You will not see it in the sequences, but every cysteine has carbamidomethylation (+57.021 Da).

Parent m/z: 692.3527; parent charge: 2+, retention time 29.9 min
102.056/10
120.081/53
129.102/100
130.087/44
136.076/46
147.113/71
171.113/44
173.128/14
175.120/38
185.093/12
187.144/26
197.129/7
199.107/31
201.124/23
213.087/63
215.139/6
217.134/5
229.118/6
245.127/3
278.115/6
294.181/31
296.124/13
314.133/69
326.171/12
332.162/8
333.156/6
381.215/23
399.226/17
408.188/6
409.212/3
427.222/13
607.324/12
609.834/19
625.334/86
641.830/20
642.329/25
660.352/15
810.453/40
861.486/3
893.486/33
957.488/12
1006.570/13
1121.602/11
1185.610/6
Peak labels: 147.113 (y1), 294.181 (y2), 381.215 (y3), 625.334 (y5), 810.453 (y7), 957.488 (y8), 1185.610 (y10), 641.830 (y11++), 199.107 (b2), 314.133 (b3), 427.222 (b4), 129.102 (y1-H2O), 130.087 (y1-NH3), 607.324 (y5-H2O), 893.486 (y8-CH4SO), 1006.570 (y9-CH4SO), 1121.602 (y10-CH4SO), 609.834 (y11-CH4SO++), 296.124 (b3-H2O), 409.212 (b4-H2O), 171.113 (a2), 399.226 (a4), 660.352 (prec-CH4SO++), 185.093 (int PD-CO), 201.124 (int DL-CO), 213.087 (int PD), 217.134 (int PF-CO), 229.118 (int DL), 245.127 (int PF), 326.171 (int PDL), 332.162 (int PFS), 120.081 (imm. F), 642.329 (y11++ 13C)
Match: TPDLM(+15.99)GKPFSFK (confident)
Chemical formula: C64H98N14O18S
Theoretical neutral mass: 1382.6904 Da
Error: +0.3 ppm
Cleavages seen: 9 of 11
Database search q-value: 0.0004
Taxon: Leishmania mexicana
Measured neutral mass: 1382.691 Da
Residues whose order the peaks leave open: G6-K7, P8-F9

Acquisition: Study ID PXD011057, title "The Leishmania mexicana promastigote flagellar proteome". The sample was sourced from Leishmania mexicana MHOM/GT/2001/U1103. The sample: run type: fraction series; time: promastigote stage; material: deflagellated cell bodies; extract: detergent-soluble (1% octylglucoside supernatant); fraction: gel slice 3. Digestion: trypsin. Acquired on Q Exactive.